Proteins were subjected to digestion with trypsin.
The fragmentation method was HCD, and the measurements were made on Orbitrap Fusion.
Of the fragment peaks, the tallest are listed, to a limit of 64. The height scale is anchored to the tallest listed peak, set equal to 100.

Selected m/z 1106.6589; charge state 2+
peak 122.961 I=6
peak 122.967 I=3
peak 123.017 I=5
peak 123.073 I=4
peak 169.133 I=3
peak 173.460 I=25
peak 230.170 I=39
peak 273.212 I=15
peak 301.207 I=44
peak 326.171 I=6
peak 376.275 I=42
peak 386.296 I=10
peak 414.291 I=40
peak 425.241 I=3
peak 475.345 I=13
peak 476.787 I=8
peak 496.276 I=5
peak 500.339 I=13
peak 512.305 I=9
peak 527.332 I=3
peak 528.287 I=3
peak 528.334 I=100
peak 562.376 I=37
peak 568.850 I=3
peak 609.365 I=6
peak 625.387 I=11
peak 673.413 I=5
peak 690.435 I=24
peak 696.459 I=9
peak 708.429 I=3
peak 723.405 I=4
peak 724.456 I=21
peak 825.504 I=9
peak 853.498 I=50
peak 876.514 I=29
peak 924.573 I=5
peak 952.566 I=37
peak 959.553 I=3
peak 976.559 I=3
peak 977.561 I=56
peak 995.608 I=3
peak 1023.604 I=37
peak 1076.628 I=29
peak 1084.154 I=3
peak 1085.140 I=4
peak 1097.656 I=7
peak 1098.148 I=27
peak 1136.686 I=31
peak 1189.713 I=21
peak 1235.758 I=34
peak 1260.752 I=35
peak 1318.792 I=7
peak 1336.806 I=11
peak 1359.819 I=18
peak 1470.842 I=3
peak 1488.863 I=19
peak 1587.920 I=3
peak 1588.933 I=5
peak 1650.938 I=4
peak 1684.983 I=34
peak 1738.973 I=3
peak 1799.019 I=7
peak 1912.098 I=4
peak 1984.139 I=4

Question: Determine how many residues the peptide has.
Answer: Residue count: 16.

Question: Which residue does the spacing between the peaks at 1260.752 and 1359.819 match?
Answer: Here the gap is 99.067, a match for valine (V) with its residue mass of 99.068.

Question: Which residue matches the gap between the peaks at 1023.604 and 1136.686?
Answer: Subtraction gives 113.082, which matches the residue mass of leucine or isoleucine (L/I) (113.084).

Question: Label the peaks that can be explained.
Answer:
528.334 b3
977.561 y6
853.498 b6
301.207 b1
376.275 y1
414.291 b2
230.170 cleaved tag
562.376 y3
1023.604 b8
952.566 b7
1260.752 y9
1684.983 y13
1235.758 b10
1136.686 b9
1076.628 y7
876.514 y5
1098.148 parent-NH3²⁺
690.435 y4
724.456 b5
1189.713 y8
1488.863 y11
1359.819 y10
273.212 a1
475.345 y2
500.339 a3
625.387 b4
1336.806 b11
386.296 a2
825.504 a6
696.459 a5
1799.019 y14
1097.656 parent-H2O²⁺
1318.792 b11-H2O
609.365 int(PVEVAL)
326.171 int(PVE)
924.573 a7
673.413 y4-NH3
496.276 int(PVEVA)
1588.933 y12+i
1912.098 y15
1650.938 b13
1587.920 y12
959.553 y6-H2O
995.608 a8
425.241 int(PVEV)
1470.842 y11-H2O

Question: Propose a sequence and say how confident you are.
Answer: [+229.1629]-ALNPVEVALVTWQSVK[+229.1629], 0.99

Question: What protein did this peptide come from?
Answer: Nuclear pore membrane glycoprotein 210-like (NUP210L, Q5VU65), residues 656 to 671.

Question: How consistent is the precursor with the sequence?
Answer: The error is 0.0 ppm, given a calculated m/z of 1106.6589.